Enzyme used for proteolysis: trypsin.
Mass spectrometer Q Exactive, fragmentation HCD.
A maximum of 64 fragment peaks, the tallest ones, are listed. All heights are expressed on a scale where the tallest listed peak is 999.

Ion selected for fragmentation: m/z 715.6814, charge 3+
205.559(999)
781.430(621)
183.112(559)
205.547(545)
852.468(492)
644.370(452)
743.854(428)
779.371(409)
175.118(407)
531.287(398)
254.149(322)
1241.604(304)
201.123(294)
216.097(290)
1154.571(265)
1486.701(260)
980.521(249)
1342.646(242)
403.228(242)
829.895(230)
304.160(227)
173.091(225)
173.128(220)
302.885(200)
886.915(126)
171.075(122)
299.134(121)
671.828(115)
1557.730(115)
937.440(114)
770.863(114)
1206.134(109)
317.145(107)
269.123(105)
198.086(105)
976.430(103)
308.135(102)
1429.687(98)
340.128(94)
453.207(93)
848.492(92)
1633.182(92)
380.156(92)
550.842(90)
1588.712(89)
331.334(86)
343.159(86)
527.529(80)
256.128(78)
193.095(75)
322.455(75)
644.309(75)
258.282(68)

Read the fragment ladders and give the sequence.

The precursor sits at m/z 715.6814 with charge 3+, so the neutral mass is 2144.022 Da.

The y ladder begins at 19.018 (water plus a proton) and is read from the C-terminus:
y1 175.118: +156.100 = R
y2 304.160: +129.042 = E
y3 403.228: +99.068 = V
y4 531.287: +128.059 = Q
y5 644.370: +113.083 = L/I
y6 781.430: +137.060 = H
y7 852.468: +71.038 = A
y8 980.521: +128.053 = Q
y(n) 1154.571: +174.050 = perhaps S + S
y(n) 1241.604: +87.033 = S
y(n) 1342.646: +101.042 = T
y(n) 1429.687: +87.041 = S
y(n) 1486.701: +57.014 = G
y(n) 1557.730: +71.029 = A
Remainder from the last y ion to MH+: 587.30 = an unread stretch

Sequence with mass gaps: (587.30 Da)AGSTS(174.050 Da)QAHLQVER. Leu and Ile weigh the same, so both are written L.

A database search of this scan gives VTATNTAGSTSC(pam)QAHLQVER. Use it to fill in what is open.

587.30 Da is VTATNT, whose residues add up to 587.291.
174.050 Da is C(pam), whose residues add up to 174.046.
Calculated mass 2144.028 Da; observed 2144.022 Da.

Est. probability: 90%
Peak labels: 781.430 [y6], 183.112 [b2-H2O], 852.468 [y7], 644.370 [y5], 743.854 [y13 2+], 779.371 [y14 2+], 175.118 [y1], 531.287 [y4], 254.149 [b3-H2O], 1241.604 [y10], 201.123 [b2], 216.097 [internal TN], 1154.571 [y9], 1486.701 [y13], 980.521 [y8], 1342.646 [y11], 403.228 [y3], 829.895 [y15 2+], 304.160 [y2], 173.091 [internal TA], 173.128 [a2], 886.915 [y16 2+], 299.134 [internal TNT-H2O], 671.828 [y11 2+], 1557.730 [y14], 937.440 [y17 2+], 770.863 [y14-NH3 2+], 317.145 [internal TNT], 198.086 [internal TN-H2O], 1429.687 [y12]